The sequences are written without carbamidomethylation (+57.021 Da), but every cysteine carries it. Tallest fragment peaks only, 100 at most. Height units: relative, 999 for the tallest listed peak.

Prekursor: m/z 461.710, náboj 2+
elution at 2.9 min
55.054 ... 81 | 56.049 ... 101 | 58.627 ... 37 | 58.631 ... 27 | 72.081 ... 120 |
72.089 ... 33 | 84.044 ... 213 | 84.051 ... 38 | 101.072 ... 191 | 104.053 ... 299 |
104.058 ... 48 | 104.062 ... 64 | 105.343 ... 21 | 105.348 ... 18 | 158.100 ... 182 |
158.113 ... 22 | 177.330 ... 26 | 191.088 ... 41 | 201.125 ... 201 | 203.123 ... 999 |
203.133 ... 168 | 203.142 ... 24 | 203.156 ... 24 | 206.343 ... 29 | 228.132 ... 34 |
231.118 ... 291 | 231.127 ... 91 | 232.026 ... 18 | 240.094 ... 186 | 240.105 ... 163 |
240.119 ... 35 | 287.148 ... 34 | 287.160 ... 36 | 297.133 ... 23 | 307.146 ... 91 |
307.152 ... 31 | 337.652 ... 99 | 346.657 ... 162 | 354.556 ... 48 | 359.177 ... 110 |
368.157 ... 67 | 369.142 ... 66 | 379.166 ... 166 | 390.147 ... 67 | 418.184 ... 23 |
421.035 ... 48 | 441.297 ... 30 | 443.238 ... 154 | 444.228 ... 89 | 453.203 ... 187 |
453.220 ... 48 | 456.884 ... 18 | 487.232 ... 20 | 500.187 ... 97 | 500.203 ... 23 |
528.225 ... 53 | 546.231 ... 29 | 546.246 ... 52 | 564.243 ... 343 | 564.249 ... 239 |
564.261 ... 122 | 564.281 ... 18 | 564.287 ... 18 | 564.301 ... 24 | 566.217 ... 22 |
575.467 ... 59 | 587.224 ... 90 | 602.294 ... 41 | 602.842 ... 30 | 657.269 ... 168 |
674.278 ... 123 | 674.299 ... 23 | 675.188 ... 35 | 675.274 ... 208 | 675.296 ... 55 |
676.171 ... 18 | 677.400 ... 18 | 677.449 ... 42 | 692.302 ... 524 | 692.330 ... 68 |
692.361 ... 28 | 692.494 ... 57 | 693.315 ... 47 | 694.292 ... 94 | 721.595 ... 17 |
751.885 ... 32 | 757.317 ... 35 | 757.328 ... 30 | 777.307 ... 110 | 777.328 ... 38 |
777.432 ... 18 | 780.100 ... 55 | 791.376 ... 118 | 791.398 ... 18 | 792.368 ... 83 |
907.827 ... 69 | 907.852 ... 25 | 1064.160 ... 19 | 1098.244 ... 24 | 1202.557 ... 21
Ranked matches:
1. MVQQECK	95%
Modifications: only the fixed ones
Elemental formula: C36H63N11O13S2
Share of listed intensity explained: 45%
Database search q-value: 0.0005
Source protein: Afamin (AFM, P43652)
Protein positions: 411-417
Measured neutral mass: 921.405 Da
Identified fragments: y2+ (307.15), y4+ (564.24), y5+ (692.30), y5++ (346.66), y6+ (791.38), b2+ (231.12), b3+ (359.18), b4+ (487.23), y3-H2O+ (418.18), y4-H2O+ (546.23), y5-H2O+ (674.30), y5-NH3+ (675.27), y5-H2O++ (337.65), a2+ (203.12), p-NH3++ (453.20), V immonium (72.08), E-H2O immonium (84.04), Q immonium (101.07), M immonium (104.05)

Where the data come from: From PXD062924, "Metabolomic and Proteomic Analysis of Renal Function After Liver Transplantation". Species sampled: Homo sapiens. Serum digested with EasyPep kit; pooled serum depleted of HSA/immunoglobulin; reversed-phase AdvanceBio peptide mapping column, 0.1% formic acid/acetonitrile 51 min gradient; Agilent Q-TOF 6546, positive ESI, iterative MS/MS on pooled sample. The sample: run type: pooled QC; method: iterative MS/MS, 8 µl injection, HSA/immunoglobulin depleted. Protein cleavage by trypsin. Method used for fragmentation: CID.